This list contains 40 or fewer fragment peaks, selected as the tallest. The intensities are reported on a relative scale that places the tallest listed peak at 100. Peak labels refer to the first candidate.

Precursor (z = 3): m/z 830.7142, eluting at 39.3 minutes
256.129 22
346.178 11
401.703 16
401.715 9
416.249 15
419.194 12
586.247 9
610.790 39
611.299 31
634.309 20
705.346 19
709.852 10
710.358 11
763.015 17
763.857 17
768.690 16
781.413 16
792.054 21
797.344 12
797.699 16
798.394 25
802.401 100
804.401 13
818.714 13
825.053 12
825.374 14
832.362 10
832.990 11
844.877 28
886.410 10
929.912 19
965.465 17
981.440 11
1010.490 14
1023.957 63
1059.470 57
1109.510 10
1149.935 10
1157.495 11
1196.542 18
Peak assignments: y6 at 634.31 | y7 at 705.35 | y8 at 802.40 | y8++ at 401.70 | y9 at 965.47 | y12++ at 610.79 | y16++ at 886.41 | y17++ at 929.91 | y19++ at 1023.96 | y20++ at 1059.47 | y23+++ at 797.70 | b11 at 1157.50 | b16++ at 844.88 | y20-H3PO4++ at 1010.49 | b3-H2O at 256.13 | b23-H3PO4++ at 1109.51 | prec-NH3+++ at 825.05
Putative peptide: VSSVASTSS[+79.9663]DRIPSAYPAGLSSDR (weak, 50%) or VSSVASTSSDRIPS[+79.9663]AYPAGLSSDR (very weak, 20%) or VSSVASTS[+79.9663]SDRIPSAYPAGLSSDR (very weak, 15%)
Precursor neutral mass: 2489.121 Da

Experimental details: Taxon: Homo sapiens. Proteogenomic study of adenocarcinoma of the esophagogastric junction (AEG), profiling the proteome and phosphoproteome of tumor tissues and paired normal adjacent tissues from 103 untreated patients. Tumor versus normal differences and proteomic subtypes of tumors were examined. Enzyme: trypsin. Which instrument? autoflex.